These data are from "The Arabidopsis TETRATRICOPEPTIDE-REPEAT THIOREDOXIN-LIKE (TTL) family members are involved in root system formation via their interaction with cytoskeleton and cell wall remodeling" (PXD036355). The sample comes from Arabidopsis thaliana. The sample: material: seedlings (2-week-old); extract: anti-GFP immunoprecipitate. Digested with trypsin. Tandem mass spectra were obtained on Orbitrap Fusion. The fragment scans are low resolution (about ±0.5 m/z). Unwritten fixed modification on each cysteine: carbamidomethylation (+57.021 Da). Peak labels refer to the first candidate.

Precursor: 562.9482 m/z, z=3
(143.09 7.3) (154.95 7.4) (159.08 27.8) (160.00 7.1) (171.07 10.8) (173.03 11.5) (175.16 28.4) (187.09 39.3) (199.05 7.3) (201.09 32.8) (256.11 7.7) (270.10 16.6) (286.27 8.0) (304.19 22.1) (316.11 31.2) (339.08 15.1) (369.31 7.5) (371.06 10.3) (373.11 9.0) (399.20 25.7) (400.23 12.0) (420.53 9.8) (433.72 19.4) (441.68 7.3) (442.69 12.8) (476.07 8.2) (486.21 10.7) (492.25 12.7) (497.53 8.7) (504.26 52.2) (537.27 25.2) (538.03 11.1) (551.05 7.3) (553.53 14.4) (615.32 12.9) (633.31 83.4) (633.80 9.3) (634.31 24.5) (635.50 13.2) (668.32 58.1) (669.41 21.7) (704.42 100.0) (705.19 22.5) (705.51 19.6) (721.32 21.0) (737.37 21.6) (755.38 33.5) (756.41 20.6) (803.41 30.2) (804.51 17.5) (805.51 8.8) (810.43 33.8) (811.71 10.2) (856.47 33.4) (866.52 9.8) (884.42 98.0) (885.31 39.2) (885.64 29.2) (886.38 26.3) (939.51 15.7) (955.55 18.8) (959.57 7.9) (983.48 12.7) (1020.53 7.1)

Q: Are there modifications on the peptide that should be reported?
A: No, none to report.

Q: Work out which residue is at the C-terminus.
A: R = arginine.

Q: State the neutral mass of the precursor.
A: Using (m/z − 1.00728) × 3, the mass is 1685.823 Da.

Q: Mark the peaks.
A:
y1 175.16
y2 304.19
b7-18^2 369.31
b3 399.20
b8-18^2 433.72
b8^2 442.69
b9^2 492.25
y4 504.26
y5-18 615.32
y5 633.31
b6 668.32
b6+i 669.41
y6 704.42
b7-18 737.37
b7 755.38
b7+i 756.41
y7 803.41
y7+i 804.51
b8 884.42
b8+i 885.31
b9 983.48

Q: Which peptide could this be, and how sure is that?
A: RELPGDSEVAESLER
Certainty: very strong